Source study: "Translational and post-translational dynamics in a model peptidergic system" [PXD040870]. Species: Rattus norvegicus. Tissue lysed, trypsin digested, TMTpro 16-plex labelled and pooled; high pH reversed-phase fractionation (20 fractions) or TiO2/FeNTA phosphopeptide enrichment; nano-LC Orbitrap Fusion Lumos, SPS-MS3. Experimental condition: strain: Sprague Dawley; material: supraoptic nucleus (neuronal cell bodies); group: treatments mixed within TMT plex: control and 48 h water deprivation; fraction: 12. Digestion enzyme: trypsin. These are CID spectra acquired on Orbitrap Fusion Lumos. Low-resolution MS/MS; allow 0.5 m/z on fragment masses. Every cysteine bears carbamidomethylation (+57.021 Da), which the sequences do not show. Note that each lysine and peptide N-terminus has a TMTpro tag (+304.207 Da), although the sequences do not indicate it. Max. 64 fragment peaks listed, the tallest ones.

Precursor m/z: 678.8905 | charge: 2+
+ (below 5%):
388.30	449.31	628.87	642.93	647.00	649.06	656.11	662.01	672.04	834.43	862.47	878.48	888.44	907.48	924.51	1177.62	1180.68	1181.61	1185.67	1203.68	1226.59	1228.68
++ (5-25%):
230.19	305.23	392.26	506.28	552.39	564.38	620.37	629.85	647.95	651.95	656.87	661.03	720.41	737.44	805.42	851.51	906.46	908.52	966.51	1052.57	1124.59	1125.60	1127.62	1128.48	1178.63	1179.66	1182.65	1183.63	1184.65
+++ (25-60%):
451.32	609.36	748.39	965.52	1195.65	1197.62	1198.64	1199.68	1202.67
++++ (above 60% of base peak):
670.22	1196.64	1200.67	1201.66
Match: SGGNQGTK (prob. 0.99)
Mods: only the fixed ones
Formula: C44[13C]14H99N13[15N]4O19
Calculated monoisotopic mass: 1355.7654 Da
Precursor error: +0.8 ppm
Share of listed intensity explained: 36%
Order not shown by the fragments: none
Fragment ions:
* 392.26 = b1
* 449.31 = b2
* 451.32 = y1
* 506.28 = b3
* 552.39 = y2
* 609.36 = y3
* 620.37 = b4
* 670.22 = precursor-H2O(2+)
* 720.41 = y4-NH3 or a5
* 737.44 = y4
* 748.39 = b5
* 805.42 = b6
* 834.43 = y5-NH3
* 851.51 = y5
* 878.48 = a7
* 888.44 = b7-H2O
* 906.46 = b7
* 907.48 = b7+i
* 908.52 = y6
* 965.52 = y7
* 966.51 = y7+i